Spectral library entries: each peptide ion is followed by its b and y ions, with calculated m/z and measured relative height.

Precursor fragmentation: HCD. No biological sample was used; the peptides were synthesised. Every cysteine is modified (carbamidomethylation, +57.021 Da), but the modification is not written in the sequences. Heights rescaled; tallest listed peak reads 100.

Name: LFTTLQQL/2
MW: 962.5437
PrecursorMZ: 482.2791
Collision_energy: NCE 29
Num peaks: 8
132.102 14 y(1)
261.160 59 b(2)
362.207 8 b(3)
602.351 28 y(5)
703.398 100 y(6)
704.398 24 b(6)
832.456 12 b(7)
850.467 17 y(7)

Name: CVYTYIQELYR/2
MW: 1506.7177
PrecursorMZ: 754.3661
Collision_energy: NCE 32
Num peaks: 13
175.119 12 y(1)
260.106 71 b(2)
338.182 10 y(2)
423.170 17 b(3)
451.266 10 y(3)
524.217 6 b(4)
580.309 12 y(4)
708.367 22 y(5)
821.452 41 y(6)
984.515 46 y(7)
1085.563 54 y(8)
1248.626 100 y(9)
1347.694 3 y(10)

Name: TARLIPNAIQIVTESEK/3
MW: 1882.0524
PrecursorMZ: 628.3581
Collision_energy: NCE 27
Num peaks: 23
147.113 4 y(1)
326.711 4 b(6)^2+
363.187 7 y(3)
383.732 12 b(7)^2+
419.251 87 b(8)^2+
467.248 7 y(8)^2+
475.793 18 b(9)^2+
492.230 8 y(4)
523.790 4 y(9)^2+
539.822 23 b(10)^2+
555.361 32 b(5)
593.278 28 y(5)
596.364 10 b(11)^2+
645.898 4 b(12)^2+
664.856 8 y(12)^2+
692.346 50 y(6)
766.457 15 b(7)
805.430 54 y(7)
837.494 100 b(8)
933.489 99 y(8)
950.578 32 b(9)
1046.573 8 y(9)
1078.637 15 b(10)

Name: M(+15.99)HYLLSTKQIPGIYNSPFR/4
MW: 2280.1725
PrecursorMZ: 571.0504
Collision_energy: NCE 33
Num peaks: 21
175.119 32 y(1)
210.124 10 y(3)^2+
285.102 36 b(2)
322.187 6 y(2)
419.240 56 y(3)
448.165 21 b(3)
506.272 54 y(4)
559.787 10 b(9)^2+
561.249 24 b(4)
616.329 21 b(10)^2+
620.315 100 y(5)
646.343 8 y(11)^2+
674.333 33 b(5)
693.366 73 b(12)^2+
749.908 21 b(13)^2+
761.365 10 b(6)
783.378 68 y(6)
896.462 6 y(7)
953.484 8 y(8)
990.508 8 b(8)
1231.650 8 b(10)

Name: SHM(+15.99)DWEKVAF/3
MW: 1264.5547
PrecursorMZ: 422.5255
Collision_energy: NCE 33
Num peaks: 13
166.086 100 y(1)
225.098 77 b(2)
237.123 10 y(2)
337.124 2 b(5)^2+
372.134 10 b(3)
464.287 13 y(4)
487.161 26 b(4)
515.227 4 b(8)^2+
550.745 2 b(9)^2+
593.329 12 y(5)
673.240 14 b(5)
802.282 20 b(6)
930.377 4 b(7)

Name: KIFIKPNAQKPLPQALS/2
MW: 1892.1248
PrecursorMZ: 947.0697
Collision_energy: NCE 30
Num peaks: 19
242.186 18 b(2)
389.255 31 b(3)
502.339 63 b(4)
515.282 93 y(5)
630.434 72 b(5)
696.404 11 y(13)^2+
725.419 37 y(7)
802.488 16 b(14)^2+
826.480 18 y(15)^2+
838.006 26 b(15)^2+
853.514 14 y(8)
894.548 46 b(16)^2+
912.567 7 b(8)
1040.625 17 b(9)
1052.610 6 y(10)
1168.720 26 b(10)
1263.706 100 y(12)
1378.857 29 b(12)
1391.801 20 y(13)

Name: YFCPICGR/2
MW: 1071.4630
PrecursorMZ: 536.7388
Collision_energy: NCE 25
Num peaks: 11
232.140 2 y(2)
301.658 4 y(5)^2+
311.139 23 b(2)
381.673 52 y(6)^2+
392.171 6 y(3)
455.207 3 y(7)^2+
471.170 22 b(3)
505.255 4 y(4)
602.308 100 y(5)
762.339 65 y(6)
909.407 6 y(7)

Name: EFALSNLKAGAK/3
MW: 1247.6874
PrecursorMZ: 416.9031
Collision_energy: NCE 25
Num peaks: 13
147.113 3 y(1)
275.171 1 y(3)
277.118 2 b(2)
346.208 5 y(4)
351.219 7 y(7)^2+
394.735 100 y(8)^2+
451.277 58 y(9)^2+
474.303 6 y(5)
486.795 63 y(10)^2+
560.330 3 y(11)^2+
587.388 5 y(6)
701.430 5 y(7)
788.462 13 y(8)

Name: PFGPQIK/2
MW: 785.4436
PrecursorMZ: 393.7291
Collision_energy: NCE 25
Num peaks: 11
147.113 10 y(1)
245.128 19 b(2)
260.197 6 y(2)
302.150 5 b(3)
345.203 2 y(6)^2+
388.255 2 y(3)
485.308 11 y(4)
527.261 12 b(5)
542.330 97 y(5)
640.345 6 b(6)
689.398 100 y(6)

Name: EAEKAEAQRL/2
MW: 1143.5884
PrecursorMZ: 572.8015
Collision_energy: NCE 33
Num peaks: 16
201.087 13 b(2)
288.203 4 y(2)
330.130 5 b(3)
408.240 22 y(7)^2+
416.262 6 y(3)
458.225 3 b(4)
472.762 12 y(8)^2+
487.299 25 y(4)
507.254 19 b(9)^2+
508.280 13 y(9)^2+
529.262 6 b(5)
616.341 46 y(5)
658.304 3 b(6)
687.378 100 y(6)
815.473 28 y(7)
944.516 16 y(8)